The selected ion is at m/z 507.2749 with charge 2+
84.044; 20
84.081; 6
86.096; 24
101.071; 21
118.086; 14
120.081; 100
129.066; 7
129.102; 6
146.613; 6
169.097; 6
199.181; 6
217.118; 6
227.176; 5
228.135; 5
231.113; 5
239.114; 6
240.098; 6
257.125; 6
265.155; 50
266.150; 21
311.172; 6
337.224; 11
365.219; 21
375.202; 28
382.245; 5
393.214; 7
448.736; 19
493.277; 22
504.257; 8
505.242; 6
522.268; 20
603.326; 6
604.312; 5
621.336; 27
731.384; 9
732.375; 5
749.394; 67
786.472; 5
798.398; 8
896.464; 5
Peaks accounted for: 118.086 y1, 265.155 y2, 393.214 y3, 257.125 b2, 522.268 b5, 621.336 b6, 749.394 b7, 896.464 b8, 375.202 y3-H2O, 239.114 b2-H2O, 240.098 b2-NH3, 504.257 b5-H2O, 505.242 b5-NH3, 603.326 b6-H2O, 604.312 b6-NH3, 731.384 b7-H2O, 732.375 b7-NH3, 101.071 a1, 169.097 int PA, 228.135 int VQ, 266.150 int PPA, 365.219 int PPAV, 493.277 int PPAVQ, 84.044 imm. Q-NH3, 120.081 imm. F
Assignment: QQPPAVQFV - 99%
Modifications: none
Elemental formula: C47H72N12O13
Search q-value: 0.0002
Protein match: Lysine-specific histone demethylase 1A (KDM1A, O60341)
Organism: Homo sapiens

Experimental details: Derived from Homo sapiens. Experimental condition: run type: fraction series; strain: SK-N-MC expressing HLA-A*02:01; material: cells; health: Ewing sarcoma; treatment: interferon gamma; dose: 100 IU/mL; time: 24 h; extract: HLA class I peptides (bb7.2 immunoprecipitation); fraction: 9. Data were acquired on peptides that had not been treated with a protease. Which instrument and fragmentation? Orbitrap Fusion and HCD.